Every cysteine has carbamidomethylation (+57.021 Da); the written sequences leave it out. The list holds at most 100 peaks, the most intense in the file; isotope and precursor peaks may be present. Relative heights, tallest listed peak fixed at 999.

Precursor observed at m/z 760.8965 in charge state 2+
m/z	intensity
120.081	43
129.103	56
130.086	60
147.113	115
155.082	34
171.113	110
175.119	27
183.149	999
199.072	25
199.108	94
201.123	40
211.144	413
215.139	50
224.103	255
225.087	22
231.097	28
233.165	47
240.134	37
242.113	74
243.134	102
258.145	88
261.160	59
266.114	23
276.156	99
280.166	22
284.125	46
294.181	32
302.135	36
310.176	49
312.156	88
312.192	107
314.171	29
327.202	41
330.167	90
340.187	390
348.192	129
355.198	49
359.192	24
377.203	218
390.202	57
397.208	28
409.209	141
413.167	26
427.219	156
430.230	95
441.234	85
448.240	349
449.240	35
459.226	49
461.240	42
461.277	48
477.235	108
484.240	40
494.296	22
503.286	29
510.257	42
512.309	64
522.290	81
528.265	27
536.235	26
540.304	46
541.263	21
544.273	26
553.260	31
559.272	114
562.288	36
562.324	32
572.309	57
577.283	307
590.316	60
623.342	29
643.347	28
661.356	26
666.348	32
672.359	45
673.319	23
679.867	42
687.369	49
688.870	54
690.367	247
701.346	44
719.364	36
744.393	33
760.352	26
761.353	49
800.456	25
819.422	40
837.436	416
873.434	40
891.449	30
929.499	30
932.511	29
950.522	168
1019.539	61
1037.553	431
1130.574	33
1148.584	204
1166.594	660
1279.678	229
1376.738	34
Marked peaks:
ion	m/z
y1 +K	147.113
y2 +E	276.156
y3 +T	377.203
y4 +A	448.240
y5 +E	577.283
y6 +I	690.367
y7 +F	837.436
y8 +L	950.522
y9 +S	1037.553
y10 +E	1166.594
y11 +I	1279.678
y12 +P	1376.738
y12++	688.870
b2 +[+43.0058]-TP	242.113
b3 +I	355.198
b4 +E	484.240
y1-H2O	129.103
y1-NH3	130.086
y2-H2O	258.145
y3-H2O	359.192
y4-H2O	430.230
y5-H2O	559.272
y6-H2O	672.359
y7-H2O	819.422
y8-H2O	932.511
y9-H2O	1019.539
y10-H2O	1148.584
y12-H2O++	679.867
b2-H2O	224.103
b5-H2O	553.260
b6-H2O	666.348
a3	327.202
int. PI-CO	183.149
int. SL	201.123
int. PI	211.144
int. IE-CO	215.139
int. TE	231.097
int. LF-CO	233.165
int. IE	243.134
int. LF	261.160
int. EAT-H2O	284.125
int. EAT	302.135
int. IES-H2O	312.156
int. IEA	314.171
int. IES	330.167
int. PIE	340.187
int. SLF	348.192
int. FIE	390.202
int. PIES	427.219
int. FIEA	461.240
int. SLFI	461.277
int. ESLF	477.235
int. LFIE	503.286
int. PIESL	540.304
int. PIESLF	687.369
F immonium	120.081
y4 isotope	449.240
Proposed peptide: [+43.0058]-TPIESLFIEATEK
Match probability: 0.99
Mods: carbamylation on the N-terminus | Monoisotopic mass: 1519.7770 Da | Bonds covered: 12 of 12 | Source protein: Unconventional myosin-IXb (MYO9B, Q13459) | Position in protein: 1530-1542 | Organism: Homo sapiens | Measured neutral mass: 1519.778 Da | Residues whose order the peaks leave open: none

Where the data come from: Species of origin: Homo sapiens. Sample details: clinical group: histologically normal; time: adult; material: CD4+ T cells; extract: basic reversed-phase peptide fractionation; method: basic reversed-phase fractionation, LTQ Orbitrap Elite; fraction: 20. Cleaved with trypsin. Acquired with HCD fragmentation.